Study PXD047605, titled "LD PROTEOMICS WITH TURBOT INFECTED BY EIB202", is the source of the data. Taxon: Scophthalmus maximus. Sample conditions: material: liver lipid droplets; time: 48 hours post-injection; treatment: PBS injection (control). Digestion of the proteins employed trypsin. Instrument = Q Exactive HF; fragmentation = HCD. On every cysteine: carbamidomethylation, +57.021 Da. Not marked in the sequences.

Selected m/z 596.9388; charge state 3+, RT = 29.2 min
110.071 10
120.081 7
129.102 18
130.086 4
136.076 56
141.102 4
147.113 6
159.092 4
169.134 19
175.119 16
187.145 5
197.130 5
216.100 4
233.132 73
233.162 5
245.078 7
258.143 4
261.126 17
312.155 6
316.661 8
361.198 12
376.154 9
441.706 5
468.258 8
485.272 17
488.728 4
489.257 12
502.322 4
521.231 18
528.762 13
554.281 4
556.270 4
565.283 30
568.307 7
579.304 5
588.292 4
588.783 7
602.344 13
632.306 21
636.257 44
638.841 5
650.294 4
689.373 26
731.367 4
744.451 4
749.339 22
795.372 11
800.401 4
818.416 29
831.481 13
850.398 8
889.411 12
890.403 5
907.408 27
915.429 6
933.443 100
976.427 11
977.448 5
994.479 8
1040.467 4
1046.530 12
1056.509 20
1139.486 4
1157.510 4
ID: KGADIM(ox)YSGTIDCWR (99%)
Molecular formula: C76H117N21O25S2 | Precursor mass error: -1.4 ppm | Backbone bonds with an ion: 10 of 14 | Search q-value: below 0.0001 | Measured neutral mass: 1787.795 Da
Annotated peaks: b3-18^2 (120.08) | immonium Y (136.08) | immonium W (159.09) | y1 (175.12) | b6^2 (316.66) | y2 (361.20) | b8^2 (441.71) | b5 (485.27) | y3 (521.23) | b6-64 (568.31) | b6 (632.31) | y4 (636.26) | y5 (749.34) | b7 (795.37) | y6 (850.40) | y7-18 (889.41) | y7 (907.41) | y8-18 (976.43) | b10 (1040.47) | y9-18 (1139.49) | y9 (1157.51)
Probable co-eluting peptide: M(ox)IDESLQWR (2+, m/z 597.28): b2 (261.13) | b3 (376.15) | y3 (489.26) | y4 (602.34) | y5 (689.37) | y6 (818.42) | y7 (933.44) | y8 (1046.53)